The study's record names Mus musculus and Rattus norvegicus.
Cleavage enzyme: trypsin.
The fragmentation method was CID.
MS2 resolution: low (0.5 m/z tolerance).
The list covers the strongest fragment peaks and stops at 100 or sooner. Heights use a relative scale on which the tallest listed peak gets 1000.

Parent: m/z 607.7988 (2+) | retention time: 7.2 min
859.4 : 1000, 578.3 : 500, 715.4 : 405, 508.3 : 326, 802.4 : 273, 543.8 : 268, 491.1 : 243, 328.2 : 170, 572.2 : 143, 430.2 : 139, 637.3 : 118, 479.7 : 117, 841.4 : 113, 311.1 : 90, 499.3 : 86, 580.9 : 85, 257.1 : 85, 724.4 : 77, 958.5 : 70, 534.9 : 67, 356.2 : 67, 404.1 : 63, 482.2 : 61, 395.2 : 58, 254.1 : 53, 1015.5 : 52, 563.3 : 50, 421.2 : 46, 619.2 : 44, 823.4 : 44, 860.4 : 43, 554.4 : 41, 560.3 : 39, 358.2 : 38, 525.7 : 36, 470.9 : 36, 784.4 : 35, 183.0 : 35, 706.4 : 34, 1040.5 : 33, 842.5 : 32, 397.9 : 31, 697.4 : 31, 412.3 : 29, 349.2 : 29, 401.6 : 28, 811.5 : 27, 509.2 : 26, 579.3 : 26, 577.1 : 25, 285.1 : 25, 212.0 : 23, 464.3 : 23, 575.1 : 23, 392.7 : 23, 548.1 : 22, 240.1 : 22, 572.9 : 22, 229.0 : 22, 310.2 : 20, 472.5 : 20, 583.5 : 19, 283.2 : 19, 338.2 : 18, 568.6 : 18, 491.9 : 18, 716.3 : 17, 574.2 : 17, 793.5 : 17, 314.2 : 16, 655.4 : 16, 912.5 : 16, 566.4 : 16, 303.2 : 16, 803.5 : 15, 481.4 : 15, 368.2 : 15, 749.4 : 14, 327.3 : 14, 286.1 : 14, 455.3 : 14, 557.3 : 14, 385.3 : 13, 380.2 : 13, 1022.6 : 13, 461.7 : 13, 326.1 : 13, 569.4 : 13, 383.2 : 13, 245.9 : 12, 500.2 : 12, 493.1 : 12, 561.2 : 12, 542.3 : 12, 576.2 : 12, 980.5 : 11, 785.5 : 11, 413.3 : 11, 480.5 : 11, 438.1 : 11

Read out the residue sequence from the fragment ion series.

In neutral form, the 2+ precursor at m/z 607.7988 has a mass of 1213.583 Da.

y ions, from the C-terminus, starting at water plus a proton (19.018):
y? 491.1: +472.1 = residues left unassigned
y? 578.3: +87.2 = S
y? 715.4: +137.1 = H
y? 802.4: +87.0 = S
y? 859.4: +57.0 = G
y? 958.5: +99.1 = V
y? 1015.5: +57.0 = G
From the last y ion to the whole peptide (MH+): 199.1 = tentatively A + K/Q, order unknown

b ions read from the N-terminal end; the starting point is a proton (1.007):
b? 257.1: +256.1 = possibly K/Q + K/Q
b? 356.2: +99.1 = V
b? 637.3: +281.1 = residues left unassigned
b? 724.4: +87.1 = S
b? 811.5: +87.1 = S
b? 1040.5: +229.0 = tentatively D + N, or K/Q + T, order unknown
Subtracting water and the last b ion from MH+: 156.1 = R

Putting the steps together: [199.1]GVGSHSS[229.0]R. This is not a full sequence.

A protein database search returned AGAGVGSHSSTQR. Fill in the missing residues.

AGA accounts for the 199.1 gap (calc. 199.096).
TQ accounts for the 229.0 gap (calc. 229.106).
The whole peptide comes to 1213.580 Da, against 1213.583 measured.

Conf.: very high, 99%
Marked peaks:
- y8, 859.4
- y5, 578.3
- y6, 715.4
- y10^2+, 508.3
- y7, 802.4
- y11^2+, 543.8
- y4, 491.1
- a5, 328.2
- y12^2+, 572.2
- y8^2+, 430.2
- b8, 637.3
- y9^2+, 479.7
- y8-18, 841.4
- y10-18^2+, 499.3
- b4, 257.1
- b9, 724.4
- y9, 958.5
- b5, 356.2
- b7-18, 482.2
- b6-18, 395.2
- y10, 1015.5
- b8-18, 619.2
- y8 isotope, 860.4
- y5-18, 560.3
- y6^2+, 358.2
- y7-18, 784.4
- b9-18, 706.4
- b12, 1040.5
- y6-18, 697.4
- b10, 811.5
- y5 isotope, 579.3
- y2-18, 285.1
- y6 isotope, 716.3
- y7 isotope, 803.5
- y5-18 isotope, 561.2
- y7-18 isotope, 785.5